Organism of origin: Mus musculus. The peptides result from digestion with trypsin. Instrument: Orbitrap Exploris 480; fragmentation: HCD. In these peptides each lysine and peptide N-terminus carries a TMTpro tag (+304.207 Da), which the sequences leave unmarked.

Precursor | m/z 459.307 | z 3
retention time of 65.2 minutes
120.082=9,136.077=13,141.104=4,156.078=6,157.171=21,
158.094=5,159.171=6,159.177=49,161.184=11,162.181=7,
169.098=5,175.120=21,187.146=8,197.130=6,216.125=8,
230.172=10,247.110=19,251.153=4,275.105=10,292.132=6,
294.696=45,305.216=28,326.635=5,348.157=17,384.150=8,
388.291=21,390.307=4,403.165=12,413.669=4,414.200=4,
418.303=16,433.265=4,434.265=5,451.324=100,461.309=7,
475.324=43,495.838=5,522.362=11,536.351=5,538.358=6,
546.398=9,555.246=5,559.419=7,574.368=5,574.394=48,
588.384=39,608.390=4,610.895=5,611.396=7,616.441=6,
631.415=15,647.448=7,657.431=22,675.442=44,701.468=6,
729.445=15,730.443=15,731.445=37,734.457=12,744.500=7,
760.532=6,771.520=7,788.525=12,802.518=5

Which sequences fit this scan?
LGVTLHK, very strong, 99%

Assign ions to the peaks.
251.153 LH internal; 294.696 y2++; 305.216 intact tag; 390.307 a1+; 418.303 b1+; 451.324 y1+; 475.324 b2+; 546.398 a3+; 574.394 b3+; 588.384 y2+; 647.448 a4+; 657.431 b4-H2O+; 675.442 b4+; 701.468 y3+; 760.532 a5+; 788.525 b5+; 802.518 y4+

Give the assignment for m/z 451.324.
m/z 451.324 corresponds to y1+, i.e. the last residue (K), charge 1+.

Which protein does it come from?
Transmembrane protein 87A (Tmem87a, Q8BXN9), residues 326 to 332.